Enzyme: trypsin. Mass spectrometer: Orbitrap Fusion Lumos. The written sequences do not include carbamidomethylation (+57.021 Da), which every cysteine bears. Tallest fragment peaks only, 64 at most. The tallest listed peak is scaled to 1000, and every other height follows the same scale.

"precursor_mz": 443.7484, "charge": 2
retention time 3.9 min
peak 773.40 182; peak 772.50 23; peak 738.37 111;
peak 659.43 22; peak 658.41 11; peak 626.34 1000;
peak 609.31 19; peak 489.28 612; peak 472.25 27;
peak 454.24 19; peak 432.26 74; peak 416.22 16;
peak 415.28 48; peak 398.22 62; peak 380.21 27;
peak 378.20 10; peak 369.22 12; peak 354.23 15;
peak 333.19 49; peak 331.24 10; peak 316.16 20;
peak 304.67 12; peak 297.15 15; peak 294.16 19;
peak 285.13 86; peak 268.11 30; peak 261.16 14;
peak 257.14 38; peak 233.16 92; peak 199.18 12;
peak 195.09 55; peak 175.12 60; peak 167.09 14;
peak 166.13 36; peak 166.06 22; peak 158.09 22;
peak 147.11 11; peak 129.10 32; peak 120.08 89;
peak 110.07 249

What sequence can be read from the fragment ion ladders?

The precursor has m/z 443.7484 and charge 2+, which gives a neutral mass of 885.482 Da.

With water plus a proton (19.018) as the starting point, the y ladder from the C-terminus reads:
y1 175.12: +156.10 = R
y3 333.19: +158.07 = a mass that would fit A + S, or G + T
y4 432.26: +99.07 = V
y5 489.28: +57.02 = G
y6 626.34: +137.06 = H
y7 773.40: +147.06 = F
Difference between MH+ and the last y ion: 113.09 = L/I

b series, N-terminal end first, starting from the mass of a proton (1.007):
b2 261.16: +260.15 = a mass that would fit F + L/I
b3 398.22: +137.06 = H

Result: LFHGV<gap 158.07>R, incomplete where a mass is shown. I and L are not distinguished.

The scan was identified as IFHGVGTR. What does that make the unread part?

The gap of 158.07 is GT, calculated 158.069.
Peptide mass: 885.482 Da (calculated).

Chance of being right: 99%
Assignments:
110.07  immonium H
120.08  immonium F
158.09  y1-NH3
167.09  internal HG-CO
175.12  y1
195.09  internal HG
233.16  a2
257.14  internal FH-CO
261.16  b2
285.13  internal FH
294.16  internal HGV
304.67  y6-H2O++
316.16  y3-NH3
333.19  y3
378.20  y7-H2O++
380.21  b3-H2O
398.22  b3
432.26  y4
472.25  y5-NH3
489.28  y5
609.31  y6-NH3
626.34  y6
773.40  y7